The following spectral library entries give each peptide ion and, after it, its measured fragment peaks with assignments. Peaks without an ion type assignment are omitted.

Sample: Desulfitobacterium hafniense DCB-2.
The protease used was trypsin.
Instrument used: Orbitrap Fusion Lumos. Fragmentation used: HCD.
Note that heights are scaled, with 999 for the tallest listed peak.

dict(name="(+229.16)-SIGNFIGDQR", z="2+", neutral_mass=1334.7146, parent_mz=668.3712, Mz=[112.088, 120.082, 158.094, 175.120, 230.172, 285.170, 286.154, 289.210, 303.180, 317.205, 319.143, 402.295, 430.290, 487.312, 601.356, 720.430, 748.425, 861.514, 906.449, 1019.535, 1033.559], intensity=[47, 106, 57, 275, 999, 41, 171, 59, 806, 197, 48, 55, 57, 50, 255, 121, 178, 41, 70, 47, 152], annotation=["immonium R-NH3", "immonium F", "y1-NH3", "y1", "intact tag", "y2-H2O", "y2-NH3", "a1", "y2", "b1", "int. GNF", "a2", "b2", "b3", "b4", "a5", "b5", "b6", "y8", "y9", "b8"])
Certainty: very strong, 99%

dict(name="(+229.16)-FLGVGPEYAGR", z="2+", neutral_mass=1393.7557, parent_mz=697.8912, Mz=[120.082, 136.077, 155.083, 158.094, 175.120, 227.105, 230.172, 284.127, 303.180, 349.247, 377.243, 390.170, 466.245, 490.328, 547.350, 618.424, 646.419, 692.343, 703.441, 732.338, 749.365, 848.435, 901.544, 905.456, 929.539, 1018.541], intensity=[73, 252, 73, 126, 246, 148, 999, 134, 70, 223, 347, 66, 216, 161, 311, 137, 223, 71, 339, 79, 216, 72, 66, 284, 323, 299], annotation=["immonium F", "immonium Y", "int. GP", "y1-NH3", "y1", "int. PE", "intact tag", "int. GPE", "y3", "a1", "b1", "int. PEY", "y4", "b2", "b3", "a4", "b4", "y6", "b5", "y7-NH3", "y7", "y8", "a7", "y9", "b7", "y10"])
Certainty: very strong, 99%

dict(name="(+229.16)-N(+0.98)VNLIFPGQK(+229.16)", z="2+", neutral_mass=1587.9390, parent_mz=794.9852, Mz=[214.120, 228.136, 230.172, 283.142, 327.205, 345.200, 376.279, 444.270, 504.339, 530.318, 558.313, 561.361, 641.387, 643.403, 658.414, 671.398, 756.487, 784.483, 805.483, 903.557, 918.569, 931.552, 1031.654, 1145.696, 1244.765], intensity=[55, 29, 609, 41, 65, 861, 243, 105, 74, 47, 292, 89, 31, 265, 999, 394, 88, 339, 410, 74, 89, 230, 36, 50, 131], annotation=["int. VN", "int. NL", "intact tag", "int. PGQ", "int. VNL", "b1", "y1", "b2", "y2", "a3", "b3", "y3", "y4-NH3", "a4", "y4", "b4", "a5", "b5", "y5", "a6", "y6", "b6", "y7", "y8", "y9"])
Certainty: very strong, 99%

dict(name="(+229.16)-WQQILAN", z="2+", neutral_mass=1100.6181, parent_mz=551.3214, Mz=[101.072, 133.062, 157.135, 185.130, 187.073, 204.100, 230.172, 388.259, 416.254, 516.318, 544.314, 644.378, 655.346, 672.373, 757.463, 768.432, 785.458, 870.548, 898.543, 969.581], intensity=[33, 235, 29, 27, 117, 103, 98, 35, 178, 39, 407, 182, 15, 999, 130, 13, 403, 22, 100, 15], annotation=["immonium Q", "y1", "int. LA-CO", "int. LA", "y2-NH3", "y2", "intact tag", "a1", "b1", "a2", "b2", "a3", "b3-NH3", "b3", "a4", "b4-NH3", "b4", "a5", "b5", "b6"])
Certainty: very strong, 99%

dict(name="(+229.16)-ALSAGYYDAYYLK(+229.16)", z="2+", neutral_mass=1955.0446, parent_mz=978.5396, Mz=[136.077, 230.172, 273.215, 301.210, 376.279, 386.300, 414.296, 489.364, 501.329, 572.366, 629.388, 652.428, 764.456, 792.452, 815.494, 886.531, 969.530, 1001.560, 1070.544, 1141.583, 1276.653, 1304.640, 1467.709, 1542.782], intensity=[214, 999, 180, 289, 353, 95, 227, 222, 315, 194, 206, 215, 182, 302, 162, 202, 75, 105, 533, 231, 100, 144, 78, 82], annotation=["immonium Y", "intact tag", "a1", "b1", "y1", "a2", "b2", "y2", "b3", "b4", "b5", "y3", "a6", "b6", "y4", "y5", "precursor-H2O++", "y6", "b8", "b9", "a10", "b10", "b11", "y11"])
Certainty: very strong, 99%